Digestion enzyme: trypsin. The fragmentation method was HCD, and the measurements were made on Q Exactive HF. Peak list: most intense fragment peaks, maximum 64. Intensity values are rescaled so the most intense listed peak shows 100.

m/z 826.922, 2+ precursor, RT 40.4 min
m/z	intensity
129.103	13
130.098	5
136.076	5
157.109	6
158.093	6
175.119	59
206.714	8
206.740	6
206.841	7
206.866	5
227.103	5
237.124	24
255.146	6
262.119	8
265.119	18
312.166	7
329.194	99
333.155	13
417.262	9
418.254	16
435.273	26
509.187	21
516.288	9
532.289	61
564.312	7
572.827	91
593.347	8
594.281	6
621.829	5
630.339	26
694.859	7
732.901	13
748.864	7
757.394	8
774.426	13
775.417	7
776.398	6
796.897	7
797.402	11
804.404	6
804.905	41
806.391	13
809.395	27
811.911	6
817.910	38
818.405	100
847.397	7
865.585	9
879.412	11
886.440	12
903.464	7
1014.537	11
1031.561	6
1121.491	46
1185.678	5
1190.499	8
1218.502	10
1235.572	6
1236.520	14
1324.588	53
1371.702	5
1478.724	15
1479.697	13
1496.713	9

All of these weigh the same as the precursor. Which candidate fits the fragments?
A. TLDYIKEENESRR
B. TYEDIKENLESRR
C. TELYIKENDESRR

TYEDIKENLESRR, option B. Series b and y, matched ions: 5 for A, 15 for B and 5 for C.

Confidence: 90%
Peaks accounted for:
ion	m/z
y1	175.119
y3	418.254
y6	774.426
y7	903.464
y8	1031.561
y8²⁺	516.288
y9²⁺	572.827
y10²⁺	630.339
y11²⁺	694.859
y12²⁺	776.398
b2	265.119
b4	509.187
b7	879.412
b10	1235.572
b12	1478.724
y1-H2O	157.109
y1-NH3	158.093
y6-NH3	757.394
y7-NH3	886.440
y8-NH3	1014.537
y9-NH3²⁺	564.312
y10-NH3²⁺	621.829
y11-NH3	1371.702
a2	237.124
parent-H2O²⁺	817.910
parent-NH3²⁺	818.405
imm(Y)	136.076
Probably co-isolated: IFRDGEEAGAYDGPR (2+, m/z 826.89): y3 329.194, b3 417.262, b4 532.289, b7 847.397, y11 1121.491, y12 1236.520, b12 1324.588